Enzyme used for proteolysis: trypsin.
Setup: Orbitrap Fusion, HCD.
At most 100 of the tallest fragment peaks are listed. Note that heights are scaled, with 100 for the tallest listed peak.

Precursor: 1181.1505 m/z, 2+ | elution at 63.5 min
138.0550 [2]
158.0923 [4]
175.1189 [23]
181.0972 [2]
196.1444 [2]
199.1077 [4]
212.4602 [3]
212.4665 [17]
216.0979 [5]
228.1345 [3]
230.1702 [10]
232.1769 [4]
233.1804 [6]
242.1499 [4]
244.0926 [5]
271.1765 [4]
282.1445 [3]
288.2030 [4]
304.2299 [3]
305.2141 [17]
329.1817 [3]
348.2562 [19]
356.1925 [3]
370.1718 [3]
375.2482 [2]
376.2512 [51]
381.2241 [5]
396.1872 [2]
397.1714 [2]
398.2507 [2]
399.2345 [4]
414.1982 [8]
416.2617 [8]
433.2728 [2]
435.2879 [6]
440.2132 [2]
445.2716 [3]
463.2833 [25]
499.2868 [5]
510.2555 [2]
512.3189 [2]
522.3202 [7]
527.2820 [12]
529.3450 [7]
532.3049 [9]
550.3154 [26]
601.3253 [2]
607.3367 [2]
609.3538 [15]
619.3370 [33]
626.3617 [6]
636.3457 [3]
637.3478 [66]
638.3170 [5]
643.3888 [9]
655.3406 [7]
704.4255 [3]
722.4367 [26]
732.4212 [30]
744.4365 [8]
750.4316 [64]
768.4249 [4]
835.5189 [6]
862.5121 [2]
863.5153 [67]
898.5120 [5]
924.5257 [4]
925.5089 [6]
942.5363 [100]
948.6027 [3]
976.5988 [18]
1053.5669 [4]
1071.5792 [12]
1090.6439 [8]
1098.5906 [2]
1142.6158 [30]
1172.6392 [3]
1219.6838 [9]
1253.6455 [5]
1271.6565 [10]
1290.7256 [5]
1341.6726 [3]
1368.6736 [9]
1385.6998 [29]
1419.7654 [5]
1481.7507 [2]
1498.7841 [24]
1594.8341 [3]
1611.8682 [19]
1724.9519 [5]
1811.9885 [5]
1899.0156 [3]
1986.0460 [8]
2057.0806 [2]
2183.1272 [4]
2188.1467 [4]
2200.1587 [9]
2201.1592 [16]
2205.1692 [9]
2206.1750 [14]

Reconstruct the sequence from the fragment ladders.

For the precursor at m/z 1181.1505 in charge state 2+, the neutral mass is 2360.286 Da.

Here is the y series, read from the C-terminus and starting from water plus a proton (19.018):
y1 175.1189: +156.1011 = R
y2 288.2030: +113.0841 = L/I
y3 416.2617: +128.0587 = Q
y4 529.3450: +113.0833 = L/I
y5 643.3888: +114.0438 = N
y6 744.4365: +101.0477 = T
y8 942.5363: +198.0998 = tentatively P + T, order unknown
y9 1071.5792: +129.0429 = E
y10 1142.6158: +71.0366 = A
y11 1271.6565: +129.0407 = E
y12 1385.6998: +114.0433 = N
y13 1498.7841: +113.0843 = L/I
y14 1611.8682: +113.0841 = L/I
y15 1724.9519: +113.0837 = L/I
y16 1811.9885: +87.0366 = S
y17 1899.0156: +87.0271 = S
y18 1986.0460: +87.0304 = S
From the final y ion to the whole peptide (MH+): 375.25 = A with the terminal +304.21

b series, read from the N-terminus, starting from a proton (1.007):
b1 376.2512: +375.2439 = A with the terminal +304.21
b2 463.2833: +87.0321 = S
b3 550.3154: +87.0321 = S
b4 637.3478: +87.0324 = S
b5 750.4316: +113.0838 = L/I
b6 863.5153: +113.0837 = L/I
b7 976.5988: +113.0835 = L/I
b8 1090.6439: +114.0451 = N
b9 1219.6838: +129.0399 = E
b10 1290.7256: +71.0418 = A
b11 1419.7654: +129.0398 = E

The steps fix (tmtpro)-ASSSLLLNEAE(198.0998 Da)TNLQLR, where a mass stands for residues that they leave open. Mass does not tell L from I, so L stands for either.

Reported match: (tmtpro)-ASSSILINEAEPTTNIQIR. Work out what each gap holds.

PT weighs 198.100, for the gap of 198.0998.
Peptide mass: 2360.287 Da (calculated).

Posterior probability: 99%
Annotated peaks: y1 175.12, y2 288.20, y3 416.26, y4 529.35, y5 643.39, y6 744.44, y8 942.54, y9 1071.58, y10 1142.62, y11 1271.66, y12 1385.70, y13 1498.78, y14 1611.87, y15 1724.95, y16 1811.99, y17 1899.02, y18 1986.05, b1 376.25, b2 463.28, b3 550.32, b4 637.35, b5 750.43, b6 863.52, b7 976.60, b8 1090.64, b9 1219.68, b10 1290.73, b11 1419.77, y1-NH3 158.09, y2-NH3 271.18, y3-H2O 398.25, y3-NH3 399.23, y4-NH3 512.32, y5-NH3 626.36, y8-H2O 924.53, y8-NH3 925.51, y9-H2O 1053.57, y9-H2O 2+ 527.28, y11-H2O 1253.65, y12-NH3 1368.67, y13-NH3 1481.75, y14-NH3 1594.83, b2-H2O 445.27, b3-H2O 532.30, b4-H2O 619.34, b5-H2O 732.42, b17-NH3 2057.08, a1 348.26, a2 435.29, a3 522.32, a4 609.35, a5 722.44, a6 835.52, a7 948.60, parent-NH3 2+ 1172.64, internal-PT-H2O 181.10, internal-PT 199.11, internal-TN 216.10, internal-IN 228.13, internal-IQ 242.15, internal-NE 244.09, internal-TNI 329.18, internal-NIQ 356.19, internal-PTTN 414.20, internal-PTTNIQ 655.34, cleaved tag 305.21